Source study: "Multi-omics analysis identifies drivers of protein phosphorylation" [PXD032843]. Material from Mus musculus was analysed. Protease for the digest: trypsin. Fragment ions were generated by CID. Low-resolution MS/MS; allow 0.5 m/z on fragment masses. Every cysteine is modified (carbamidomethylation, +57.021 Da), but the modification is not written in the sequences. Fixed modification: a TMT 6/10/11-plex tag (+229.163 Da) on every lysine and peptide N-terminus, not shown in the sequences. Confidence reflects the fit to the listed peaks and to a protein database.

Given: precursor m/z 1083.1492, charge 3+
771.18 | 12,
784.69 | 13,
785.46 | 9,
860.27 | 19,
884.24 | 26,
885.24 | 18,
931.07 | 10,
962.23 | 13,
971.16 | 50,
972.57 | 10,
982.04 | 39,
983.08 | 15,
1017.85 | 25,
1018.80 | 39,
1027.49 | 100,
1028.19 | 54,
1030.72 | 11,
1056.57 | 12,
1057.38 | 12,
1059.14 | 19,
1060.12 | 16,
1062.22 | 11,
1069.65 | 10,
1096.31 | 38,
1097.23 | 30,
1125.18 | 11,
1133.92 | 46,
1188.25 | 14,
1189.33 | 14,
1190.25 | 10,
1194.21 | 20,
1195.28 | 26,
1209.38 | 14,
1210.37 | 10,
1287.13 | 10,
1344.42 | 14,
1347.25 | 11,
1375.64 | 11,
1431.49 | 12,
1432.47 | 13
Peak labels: 860.27 [y7], 931.07 [y8 +A], 1059.14 [y10 +GA], 1188.25 [y11 +E], 1344.42 [y13 +GV], 1431.49 [y14 +S], 784.69 [y15++ +H], 971.16 [y18++ +PCD], 1027.49 [y19++ +L], 1133.92 [y21++ +PD], 1347.25 [y25++], 982.04 [b7], 1030.72 [b17++], 771.18 [b6-H3PO4], 884.24 [b7-H3PO4], 1062.22 [b8-NH3], 1096.31 [b9-H3PO4], 1209.38 [b10-H3PO4], 1194.21 [b9 or b21++], 1287.13 [y12 or b23++], 885.24 [b7-H3PO4 M+1], 983.08 [b7 M+1], 1060.12 [y10 M+1], 1097.23 [b9-H3PO4 M+1], 1210.37 [b10-H3PO4 M+1], 1432.47 [y14 M+1]
Proposed sequence: SAS(+79.97)AENIPDLPCDHSGVEGAAGELCPER
P(correct): 50%
Alternatives: S(+79.97)ASAENIPDLPCDHSGVEGAAGELCPER - 40%
Too few site-determining ions to place the modification firmly.
Source protein: Biotin--protein ligase (Hlcs, Q920N2); Organism: Mus musculus; Precursor neutral mass: 3246.426 Da